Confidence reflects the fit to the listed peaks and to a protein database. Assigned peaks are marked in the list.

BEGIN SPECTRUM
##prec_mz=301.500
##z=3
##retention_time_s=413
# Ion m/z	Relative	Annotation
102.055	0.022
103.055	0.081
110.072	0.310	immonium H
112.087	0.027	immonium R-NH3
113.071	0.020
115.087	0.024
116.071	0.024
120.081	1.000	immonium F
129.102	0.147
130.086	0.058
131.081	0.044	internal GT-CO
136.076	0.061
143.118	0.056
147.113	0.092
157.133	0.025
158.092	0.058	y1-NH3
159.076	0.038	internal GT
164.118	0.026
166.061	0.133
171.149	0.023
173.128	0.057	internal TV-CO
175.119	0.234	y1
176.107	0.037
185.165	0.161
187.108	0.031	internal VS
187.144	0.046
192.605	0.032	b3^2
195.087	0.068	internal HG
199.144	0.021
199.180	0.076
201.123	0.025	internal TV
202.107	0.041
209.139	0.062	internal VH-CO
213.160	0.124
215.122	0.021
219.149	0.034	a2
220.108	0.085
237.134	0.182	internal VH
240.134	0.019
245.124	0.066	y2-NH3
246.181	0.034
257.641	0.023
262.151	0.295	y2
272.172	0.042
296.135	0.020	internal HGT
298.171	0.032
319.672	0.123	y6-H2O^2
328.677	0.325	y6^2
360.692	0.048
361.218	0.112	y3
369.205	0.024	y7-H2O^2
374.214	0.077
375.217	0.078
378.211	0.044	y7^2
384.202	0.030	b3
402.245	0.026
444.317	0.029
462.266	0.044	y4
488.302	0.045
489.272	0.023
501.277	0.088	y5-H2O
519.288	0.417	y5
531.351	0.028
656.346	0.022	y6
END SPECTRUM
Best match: FVHGTVSR
Chance of being right: 99%
Lower-ranked matches: -
Explained intensity: 67%
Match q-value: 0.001
Stretches of unproven order: none

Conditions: Sample conditions: organism: Homo sapiens; material: ancient dental calculus; protein fraction: insoluble (GuHCl). Protein digestion was performed with trypsin.